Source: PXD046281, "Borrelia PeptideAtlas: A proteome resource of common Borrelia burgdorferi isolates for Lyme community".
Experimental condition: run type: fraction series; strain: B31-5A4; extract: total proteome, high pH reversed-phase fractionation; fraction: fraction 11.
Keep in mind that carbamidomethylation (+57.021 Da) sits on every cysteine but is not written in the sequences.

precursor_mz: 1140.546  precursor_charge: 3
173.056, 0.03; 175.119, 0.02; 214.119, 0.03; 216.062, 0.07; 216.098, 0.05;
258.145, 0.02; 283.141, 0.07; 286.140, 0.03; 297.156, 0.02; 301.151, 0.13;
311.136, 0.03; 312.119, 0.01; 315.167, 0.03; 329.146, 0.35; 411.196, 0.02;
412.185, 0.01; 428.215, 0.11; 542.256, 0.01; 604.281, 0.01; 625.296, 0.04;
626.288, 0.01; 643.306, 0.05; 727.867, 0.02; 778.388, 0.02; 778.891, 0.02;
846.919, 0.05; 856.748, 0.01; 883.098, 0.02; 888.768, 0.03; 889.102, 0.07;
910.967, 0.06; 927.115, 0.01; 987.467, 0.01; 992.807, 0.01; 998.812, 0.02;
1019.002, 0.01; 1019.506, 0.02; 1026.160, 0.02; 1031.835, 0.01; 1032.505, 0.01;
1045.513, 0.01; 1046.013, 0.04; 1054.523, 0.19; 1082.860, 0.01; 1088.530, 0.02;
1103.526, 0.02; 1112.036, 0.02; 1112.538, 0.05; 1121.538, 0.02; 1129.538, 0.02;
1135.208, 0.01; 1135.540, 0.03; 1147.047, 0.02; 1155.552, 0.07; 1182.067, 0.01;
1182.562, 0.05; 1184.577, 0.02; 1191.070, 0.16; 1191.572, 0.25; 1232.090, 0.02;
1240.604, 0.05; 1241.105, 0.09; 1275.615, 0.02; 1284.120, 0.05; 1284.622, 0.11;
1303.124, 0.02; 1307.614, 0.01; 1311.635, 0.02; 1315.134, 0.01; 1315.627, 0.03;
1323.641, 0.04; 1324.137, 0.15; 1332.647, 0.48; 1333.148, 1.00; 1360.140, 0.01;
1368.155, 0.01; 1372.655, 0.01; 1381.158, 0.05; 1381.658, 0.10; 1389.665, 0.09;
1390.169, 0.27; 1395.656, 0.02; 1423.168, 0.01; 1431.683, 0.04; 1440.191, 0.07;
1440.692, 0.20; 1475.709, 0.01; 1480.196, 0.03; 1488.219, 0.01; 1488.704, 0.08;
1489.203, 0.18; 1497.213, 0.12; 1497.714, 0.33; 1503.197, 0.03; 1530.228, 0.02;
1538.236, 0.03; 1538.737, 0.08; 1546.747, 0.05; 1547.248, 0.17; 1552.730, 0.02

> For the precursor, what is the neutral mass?
Mass (neutral) 3418.616 Da, computed as (m/z − 1.00728) × 3.

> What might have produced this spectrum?
(ac)-DGIVNTNPSVASDASEKHTNRQPQQVNNNSR
Chance of being right: 0.99

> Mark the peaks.
1333.148,y(24)^2 isotope
1332.647,y(24)^2
1497.714,y(27)^2 isotope
1390.169,y(25)^2 isotope
1191.572,y(21)^2 isotope
1440.692,y(26)^2 isotope
1054.523,y(18)^2
1489.203,y(27)-NH3^2 isotope
1547.248,y(28)^2 isotope
1191.070,y(21)^2
1324.137,y(24)-NH3^2
1497.213,y(27)^2
1284.622,y(23)^2 isotope
1381.658,y(25)-NH3^2 isotope
1241.105,y(22)^2 isotope
1389.665,y(25)^2
1488.704,y(27)-NH3^2
1538.737,y(13)-NH3
1440.191,y(26)^2
1155.552,y(20)^2
910.967,y(15)^2
846.919,y(14)^2
1546.747,y(28)^2
1381.158,y(25)-NH3^2
1112.538,y(19)^2 isotope
1284.120,y(23)^2
1240.604,y(22)^2
1182.562,b(22)^2
1431.683,y(26)-NH3^2
1323.641,y(11)-NH3
1046.013,y(18)-NH3^2
1538.236,y(28)-NH3^2
315.167,int VNT
778.891,y(13)^2 isotope
1112.036,y(19)^2
1184.577,y(10)
297.156,int VNT-H2O
1275.615,y(23)-NH3^2
1019.506,y(17)^2 isotope
1103.526,y(19)-NH3^2
258.145,int SVA
727.867,y(12)^2
778.388,y(13)^2
1147.047,y(20)-NH3^2
1232.090,y(22)-NH3^2
175.119,y(1)
1182.067,y(21)-H2O^2
604.281,y(5)
1488.219,y(27)-H2O^2
1045.513,y(18)-H2O^2
1019.002,y(17)^2